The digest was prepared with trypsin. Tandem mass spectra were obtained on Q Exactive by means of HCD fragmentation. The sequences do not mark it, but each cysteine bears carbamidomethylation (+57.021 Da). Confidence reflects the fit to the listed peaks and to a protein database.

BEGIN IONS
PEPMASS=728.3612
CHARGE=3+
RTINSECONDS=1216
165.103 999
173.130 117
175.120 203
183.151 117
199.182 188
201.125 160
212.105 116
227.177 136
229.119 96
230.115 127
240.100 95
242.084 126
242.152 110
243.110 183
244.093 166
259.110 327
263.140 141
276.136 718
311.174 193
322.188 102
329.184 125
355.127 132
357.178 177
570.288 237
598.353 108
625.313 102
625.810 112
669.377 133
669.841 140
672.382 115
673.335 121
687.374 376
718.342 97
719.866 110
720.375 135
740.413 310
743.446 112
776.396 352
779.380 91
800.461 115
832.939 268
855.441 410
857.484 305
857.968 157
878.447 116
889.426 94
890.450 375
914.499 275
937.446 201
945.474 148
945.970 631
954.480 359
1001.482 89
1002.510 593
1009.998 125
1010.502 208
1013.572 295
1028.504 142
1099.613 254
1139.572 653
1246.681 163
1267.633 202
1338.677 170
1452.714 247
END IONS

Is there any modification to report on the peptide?
Modifications to report: none.

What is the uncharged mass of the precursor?
A neutral mass of 2182.062 Da follows from (m/z − 1.00728) × 3.

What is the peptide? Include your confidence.
FQQDLVNAQHFDAAYIFR (confidence 0.90)

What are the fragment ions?
175.120 y1, 322.188 y2, 669.377 y5, 740.413 y6, 855.441 y7, 1002.510 y8, 1139.572 y9, 570.288 y9++, 1267.633 y10, 1338.677 y11, 669.841 y11++, 1452.714 y12, 776.396 y13++, 832.939 y14++, 890.450 y15++, 954.480 y16++, 276.136 b2, 625.313 y10-H2O++, 625.810 y10-NH3++, 718.342 y12-NH3++, 945.474 y16-H2O++, 945.970 y16-NH3++, 1009.998 y17-NH3++, 259.110 b2-NH3, 201.125 int DL-CO, 229.119 int DL, 244.093 int QD, 357.178 int QDL, 1010.502 y17-NH3++ isotope

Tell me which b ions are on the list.
b2.

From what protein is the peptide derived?
snRNA-activating protein complex subunit 1 (SNAPC1, Q16533), residues 110 to 127.

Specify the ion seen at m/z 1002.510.
Ion y8 is the peak at m/z 1002.510: the last 8 residues (FDAAYIFR), charge 1+.